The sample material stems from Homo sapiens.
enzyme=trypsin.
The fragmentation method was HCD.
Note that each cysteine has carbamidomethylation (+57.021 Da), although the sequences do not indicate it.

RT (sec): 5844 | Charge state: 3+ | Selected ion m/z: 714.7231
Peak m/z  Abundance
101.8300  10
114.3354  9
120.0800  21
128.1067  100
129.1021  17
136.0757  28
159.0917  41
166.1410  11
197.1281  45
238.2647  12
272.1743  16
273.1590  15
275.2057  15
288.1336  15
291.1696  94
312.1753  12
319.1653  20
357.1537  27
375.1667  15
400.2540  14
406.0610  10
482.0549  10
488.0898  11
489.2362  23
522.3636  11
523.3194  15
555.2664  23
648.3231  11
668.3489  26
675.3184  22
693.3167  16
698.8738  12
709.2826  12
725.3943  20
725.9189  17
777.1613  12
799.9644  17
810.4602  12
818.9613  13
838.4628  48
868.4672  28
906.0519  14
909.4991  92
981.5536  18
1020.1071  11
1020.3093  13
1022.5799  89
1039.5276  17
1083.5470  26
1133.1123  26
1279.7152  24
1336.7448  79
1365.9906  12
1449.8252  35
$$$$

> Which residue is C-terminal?
Lysine, symbol K.

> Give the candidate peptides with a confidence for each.
(ac)-LYSTWIGGSILASLDTFKK, 0.99

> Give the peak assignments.
imm F = 120.0800, a1 = 128.1067, y1-H2O = 129.1021, imm Y = 136.0757, imm W = 159.0917, y2 = 275.2057, int TW = 288.1336, a2 = 291.1696, b2 = 319.1653, int STW-H2O = 357.1537, int STW = 375.1667, b4-H2O = 489.2362, y4 = 523.3194, b5 = 693.3167, y7 = 838.4628, y8 = 909.4991, y9 = 1022.5799, y12 = 1279.7152, y13 = 1336.7448, y14 = 1449.8252

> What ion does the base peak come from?
At m/z 128.1067 the ion is a1, which denotes the first residue (L), charge 1+, minus CO.